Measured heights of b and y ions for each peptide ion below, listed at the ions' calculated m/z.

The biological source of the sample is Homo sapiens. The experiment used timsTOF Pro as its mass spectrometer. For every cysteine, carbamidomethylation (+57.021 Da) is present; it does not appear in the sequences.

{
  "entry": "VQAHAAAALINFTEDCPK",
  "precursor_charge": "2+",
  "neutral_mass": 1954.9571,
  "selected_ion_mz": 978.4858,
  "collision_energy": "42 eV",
  "ms2": [[244.166,58,"y2"],[299.171,99,"b3"],[404.196,55,"y3"],[436.230,100,"b4"],[507.267,68,"b5"],[519.223,12,"y4"],[578.305,32,"b6"],[648.266,36,"y5"],[649.342,59,"b7"],[720.379,53,"b8"],[749.313,21,"y6"],[833.463,35,"b9"],[896.382,28,"y7"],[946.547,49,"b10"],[1010.425,55,"y8"],[1060.590,49,"b11"],[1123.509,50,"y9"],[1236.593,24,"y10"],[1307.630,40,"y11"],[1378.667,47,"y12"],[1449.704,37,"y13"]]
}

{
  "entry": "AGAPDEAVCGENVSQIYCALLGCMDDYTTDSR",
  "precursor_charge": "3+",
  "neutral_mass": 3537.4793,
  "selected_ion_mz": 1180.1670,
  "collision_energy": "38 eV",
  "ms2": [[478.226,21,"y4"],[711.331,77,"b8"],[742.337,33,"y6"],[970.895,100,"y16++"],[972.391,43,"y8"]]
}

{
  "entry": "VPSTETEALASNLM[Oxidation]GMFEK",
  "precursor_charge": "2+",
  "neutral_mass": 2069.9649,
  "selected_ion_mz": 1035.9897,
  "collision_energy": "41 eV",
  "ms2": [[423.224,91,"y3"],[514.251,64,"b5"],[554.264,51,"y4"],[611.286,100,"y5"],[615.298,95,"b6"],[744.341,70,"b7"],[758.321,64,"y6"],[815.378,72,"b8"],[871.405,63,"y7"],[928.462,65,"b9"],[999.499,42,"b10"],[1313.658,50,"b13"],[1327.638,63,"y12"]]
}

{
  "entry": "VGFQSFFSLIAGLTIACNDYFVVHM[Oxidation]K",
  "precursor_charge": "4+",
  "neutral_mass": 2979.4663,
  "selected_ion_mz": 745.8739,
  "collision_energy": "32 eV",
  "ms2": [[431.207,88,"y3"],[432.224,64,"b4"],[530.276,71,"y4"],[629.344,54,"y5"],[664.792,82,"y10++"],[666.325,48,"b6"],[776.412,100,"y6"],[807.376,83,"y13++"],[892.429,97,"y15++"],[900.425,51,"b8"],[927.948,55,"y16++"],[939.476,34,"y7"],[984.490,37,"y17++"],[1013.509,19,"b9"],[1054.503,27,"y8"],[1126.593,26,"b10"],[1168.546,61,"y9"]]
}

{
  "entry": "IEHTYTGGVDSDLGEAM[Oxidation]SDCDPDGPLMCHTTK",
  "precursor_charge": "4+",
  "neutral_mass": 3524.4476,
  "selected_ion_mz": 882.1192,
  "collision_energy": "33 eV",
  "ms2": [[373.179,34,"b6++"],[486.267,13,"y4"],[522.752,63,"y9++"],[537.249,48,"b10++"],[580.765,33,"b11++"],[638.278,34,"b12++"],[646.298,19,"y5"],[694.820,31,"b13++"],[723.331,45,"b14++"],[745.352,56,"b6"],[766.321,57,"y13++"],[777.338,44,"y6"],[787.852,30,"b15++"],[823.371,33,"b16++"],[859.394,25,"b8"],[867.350,100,"y15++"],[940.868,36,"y16++"],[976.386,46,"y17++"],[1044.496,25,"y9"],[1069.418,25,"y19++"],[1073.490,8,"b10"],[1183.474,11,"y21++"],[1226.990,55,"y22++"],[1256.576,31,"y11"],[1275.549,28,"b12"],[1284.503,8,"y23++"]]
}

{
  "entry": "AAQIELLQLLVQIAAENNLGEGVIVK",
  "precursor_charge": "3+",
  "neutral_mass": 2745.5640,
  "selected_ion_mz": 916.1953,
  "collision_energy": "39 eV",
  "ms2": [[246.181,21,"y2"],[271.140,100,"b3"],[359.265,74,"y3"],[384.224,56,"b4"],[407.755,30,"y8++"],[458.334,34,"y4"],[513.267,26,"b5"],[515.355,43,"y5"],[521.798,38,"y10++"],[586.320,12,"y11++"],[621.838,37,"y12++"],[626.351,82,"b6"],[644.398,53,"y6"],[657.357,28,"y13++"],[701.419,63,"y7"],[713.899,55,"y14++"],[739.435,49,"b7"],[777.928,23,"y15++"],[814.503,29,"y8"],[827.462,25,"y16++"],[867.493,77,"b8"],[884.004,29,"y17++"],[928.546,11,"y9"],[940.546,28,"y18++"],[980.578,47,"b9"],[1004.576,41,"y19++"],[1042.589,53,"y10"],[1093.662,21,"b10"],[1171.632,29,"y11"],[1182.181,18,"y22++"],[1192.730,27,"b11"],[1242.669,12,"y12"],[1313.706,20,"y13"],[1320.789,26,"b12"],[1426.790,18,"y14"],[1433.873,14,"b13"],[1504.910,17,"b14"],[1554.849,8,"y15"]]
}

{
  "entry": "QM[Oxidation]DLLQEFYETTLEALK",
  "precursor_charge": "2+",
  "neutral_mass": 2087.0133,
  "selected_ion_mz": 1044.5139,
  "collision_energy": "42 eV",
  "ms2": [[331.234,98,"y3"],[460.277,100,"y4"],[504.212,54,"b4"],[617.296,83,"b5"],[674.408,65,"y6"],[745.355,68,"b6"],[775.456,68,"y7"],[874.398,39,"b7"],[904.499,58,"y8"],[1067.562,30,"y9"],[1184.529,40,"b9"],[1214.630,65,"y10"],[1343.673,58,"y11"]]
}